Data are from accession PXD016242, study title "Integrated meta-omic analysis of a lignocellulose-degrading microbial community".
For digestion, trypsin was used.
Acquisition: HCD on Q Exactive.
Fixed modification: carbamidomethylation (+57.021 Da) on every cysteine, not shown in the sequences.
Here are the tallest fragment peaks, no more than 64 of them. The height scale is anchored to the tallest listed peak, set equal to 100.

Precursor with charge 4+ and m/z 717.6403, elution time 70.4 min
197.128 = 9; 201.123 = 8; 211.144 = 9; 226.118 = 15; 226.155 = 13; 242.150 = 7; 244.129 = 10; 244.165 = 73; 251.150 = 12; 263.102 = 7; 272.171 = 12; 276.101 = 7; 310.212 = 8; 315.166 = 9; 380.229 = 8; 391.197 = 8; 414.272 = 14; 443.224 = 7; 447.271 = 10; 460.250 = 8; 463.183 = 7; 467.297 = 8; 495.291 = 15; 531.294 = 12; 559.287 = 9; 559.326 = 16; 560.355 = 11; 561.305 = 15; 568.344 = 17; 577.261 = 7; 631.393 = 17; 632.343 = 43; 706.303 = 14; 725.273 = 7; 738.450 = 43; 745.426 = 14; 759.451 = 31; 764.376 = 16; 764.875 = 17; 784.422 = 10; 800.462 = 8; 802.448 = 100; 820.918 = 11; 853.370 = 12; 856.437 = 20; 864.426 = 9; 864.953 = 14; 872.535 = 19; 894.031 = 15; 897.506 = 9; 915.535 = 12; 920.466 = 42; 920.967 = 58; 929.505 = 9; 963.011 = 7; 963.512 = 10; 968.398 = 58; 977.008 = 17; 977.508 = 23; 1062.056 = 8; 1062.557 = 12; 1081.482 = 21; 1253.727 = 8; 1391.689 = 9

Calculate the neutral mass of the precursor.
2866.532 Da [(m/z − 1.00728) × 4].

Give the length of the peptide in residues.
The peptide has 26 residues.

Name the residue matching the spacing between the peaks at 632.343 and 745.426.
They sit 113.083 apart, and that matches leucine or isoleucine (L/I) (residue mass 113.084).

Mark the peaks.
197.128 is int PV, 211.144 is int IP, 226.118 is b2-H2O, 226.155 is y2-H2O, 242.150 is int QL, 244.129 is b2, 244.165 is y2, 251.150 is int LH, 263.102 is int FD, 276.101 is int AM[Oxidation]G, 310.212 is int IPV, 391.197 is b3, 414.272 is y4, 447.271 is int PVLH, 463.183 is int FGEE, 560.355 is int PVLHL, 561.305 is y5, 568.344 is y6-CH4SO, 577.261 is b5, 631.393 is int PVLHLA, 632.343 is y6, 706.303 is b6, 738.450 is y8-CH4SO, 745.426 is y7, 764.376 is b13^2+, 764.875 is b13^2+ isotope, 802.448 is y8, 820.918 is b14^2+, 853.370 is b7, 856.437 is b15^2+, 894.031 is y17^2+, 915.535 is y9, 920.466 is b16^2+, 920.967 is b16^2+ isotope, 968.398 is b8, 977.008 is b17^2+, 977.508 is b17^2+ isotope, 1062.056 is b19^2+, 1062.557 is b19^2+ isotope, 1081.482 is b9

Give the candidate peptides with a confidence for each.
1. DKFGEEFDIPVLHLAQLLGLAM[Oxidation]GLPK, probability 0.99

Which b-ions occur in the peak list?
b2, b3, b5, b6, b7, b8, b9, b13, b14, b15, b16, b17 and b19.

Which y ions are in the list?
y2, y4, y5, y6, y7, y8, y9 and y17.

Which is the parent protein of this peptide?
H(2):CoB-CoM heterodisulfide,ferredoxin reductase subunit B (hdrB, O27907, Methanothermobacter thermautotrophicus), residues 247 to 272.